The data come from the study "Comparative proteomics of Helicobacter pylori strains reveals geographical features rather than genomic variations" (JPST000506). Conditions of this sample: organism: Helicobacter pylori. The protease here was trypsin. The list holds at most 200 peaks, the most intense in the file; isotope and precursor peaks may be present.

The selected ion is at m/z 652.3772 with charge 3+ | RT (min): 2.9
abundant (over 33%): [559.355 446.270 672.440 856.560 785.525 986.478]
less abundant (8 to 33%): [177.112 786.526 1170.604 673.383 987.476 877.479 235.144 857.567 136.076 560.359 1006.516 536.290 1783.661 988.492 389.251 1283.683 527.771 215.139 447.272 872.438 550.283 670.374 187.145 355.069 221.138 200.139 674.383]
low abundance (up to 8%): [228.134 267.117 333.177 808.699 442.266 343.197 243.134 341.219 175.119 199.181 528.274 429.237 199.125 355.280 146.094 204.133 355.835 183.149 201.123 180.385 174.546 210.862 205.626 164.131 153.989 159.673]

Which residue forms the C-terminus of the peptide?
Arginine, written R.

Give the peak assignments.
| m/z | ion |
|---|---|
| 175.119 | y1+ |
| 389.251 | y3+ |
| 446.270 | y4+ |
| 559.355 | y5+ |
| 672.440 | y6+ |
| 785.525 | y7+ |
| 856.560 | y8+ |
| 200.139 | b2+ |
| 442.266 | b4+ |
| 670.374 | b6+ |
| 872.438 | b8+ |
| 986.478 | b9+ |
| 550.283 | b10++ |
| 1170.604 | b11+ |
| 1283.683 | b12+ |
| 187.145 | int TL-CO |
| 201.123 | int LS |
| 215.139 | int TL |
| 228.134 | int NI |
| 243.134 | int LE |
| 447.272 | y4+ isotope |
| 560.359 | y5+ isotope |
| 786.526 | y7+ isotope |
| 857.567 | y8+ isotope |
| 987.476 | b9+ isotope |
| 988.492 | b9+ 2nd isotope |

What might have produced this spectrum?
AKLEDLSDNIAILIGTLR (0.99)